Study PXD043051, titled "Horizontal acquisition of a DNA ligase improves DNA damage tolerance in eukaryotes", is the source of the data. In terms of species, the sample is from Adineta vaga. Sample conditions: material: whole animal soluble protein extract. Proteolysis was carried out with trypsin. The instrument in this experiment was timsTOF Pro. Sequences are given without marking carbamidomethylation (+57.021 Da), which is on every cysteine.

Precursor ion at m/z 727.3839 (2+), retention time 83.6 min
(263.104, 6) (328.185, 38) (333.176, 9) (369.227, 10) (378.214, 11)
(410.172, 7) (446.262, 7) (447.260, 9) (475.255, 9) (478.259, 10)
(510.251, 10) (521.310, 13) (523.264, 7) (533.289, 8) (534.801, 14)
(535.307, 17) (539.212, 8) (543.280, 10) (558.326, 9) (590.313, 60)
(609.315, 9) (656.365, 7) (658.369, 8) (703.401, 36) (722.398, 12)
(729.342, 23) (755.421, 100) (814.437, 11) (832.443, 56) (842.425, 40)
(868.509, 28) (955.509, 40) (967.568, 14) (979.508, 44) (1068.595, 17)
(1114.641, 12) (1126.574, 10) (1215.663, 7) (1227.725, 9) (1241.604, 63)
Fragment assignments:
- y(3) +GEK, 333.18
- y(4) +I, 446.26
- y(5) +S, 533.29
- y(6) +G, 590.31
- y(7) +L, 703.40
- y(8) +E, 832.44
- y(9) +F, 979.51
- y(10) +F, 1126.57
- y(11) +D, 1241.60
- b(3) +LVD, 328.19
- b(4) +F, 475.26
- y(8)-18, 814.44
- a(4), 447.26
- internal DF, 263.10
- internal DFF, 410.17
- internal DFFE, 539.21
Proposed sequence: LVDFFELGSIGEK
Match probability: 0.99
Lower-ranked matches: none close
Monoisotopic mass: 1452.7500 Da | Mass error: +2.2 ppm | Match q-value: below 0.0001 | Precursor neutral mass: 1452.753 Da | Order taken from the database: L1-V2, G11-K13